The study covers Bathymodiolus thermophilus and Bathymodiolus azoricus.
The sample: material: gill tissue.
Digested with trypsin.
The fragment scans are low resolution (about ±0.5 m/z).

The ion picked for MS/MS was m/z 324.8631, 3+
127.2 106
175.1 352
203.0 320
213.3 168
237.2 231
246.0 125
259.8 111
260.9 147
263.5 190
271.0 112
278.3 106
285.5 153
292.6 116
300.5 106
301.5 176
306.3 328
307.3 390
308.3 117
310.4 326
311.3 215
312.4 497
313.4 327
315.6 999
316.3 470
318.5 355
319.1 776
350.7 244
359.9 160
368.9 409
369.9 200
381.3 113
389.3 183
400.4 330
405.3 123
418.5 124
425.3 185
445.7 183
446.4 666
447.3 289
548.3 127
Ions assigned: y1 +R at 175.1, y2 +H at 312.4, y3 +I at 425.3, y3 2+ at 213.3, y6 2+ +PLT at 368.9, y7 2+ +V at 418.5, b2 +HV at 237.2, b5 +PLT at 548.3, a3 at 306.3, prec-H2O 3+ at 319.1
Match: HVPLTIHR (prob. 99%)
PTMs: none; Formula: C44H73N15O10; Precursor error: +1.0 ppm; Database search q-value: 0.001; Observed mass: 971.567 Da